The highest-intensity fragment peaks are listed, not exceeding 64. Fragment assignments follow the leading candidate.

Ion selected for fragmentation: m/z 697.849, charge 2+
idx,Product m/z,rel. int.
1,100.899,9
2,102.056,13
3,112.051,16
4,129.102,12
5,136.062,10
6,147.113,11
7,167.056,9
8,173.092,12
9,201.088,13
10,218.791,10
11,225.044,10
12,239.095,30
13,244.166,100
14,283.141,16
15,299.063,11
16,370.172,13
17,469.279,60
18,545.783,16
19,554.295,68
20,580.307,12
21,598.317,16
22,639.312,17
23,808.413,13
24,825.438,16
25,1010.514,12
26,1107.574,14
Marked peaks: 147.113 -> y1, 244.166 -> y2, 469.279 -> y4, 598.317 -> y5, 825.438 -> y7, 1010.514 -> y9, 1107.574 -> y10, 554.295 -> y10^2+, 201.088 -> b2, 129.102 -> y1-H2O, 580.307 -> y5-H2O, 808.413 -> y7-NH3, 545.783 -> y10-NH3^2+, 102.056 -> a1, 173.092 -> a2, 283.141 -> int PGQ, 370.172 -> int SPGQ, 639.312 -> int PGQQVE
Shortlist: {"EASPGQQVEPQPK": "99%"}
Modified residues: none | Molecular formula: C59H95N17O22 | Monoisotopic mass: 1393.6838 Da | Cleavages seen: 8 of 12 | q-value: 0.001 | Species: Drosophila melanogaster | Measured neutral mass: 1393.683 Da | Order not shown by the fragments: E1-A2, G5-Q6, Q7-V8, P10-Q11

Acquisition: The sample comes from Drosophila melanogaster. Digestion was done with trypsin. Mass spectrometer: Q Exactive. Fragmentation method: HCD.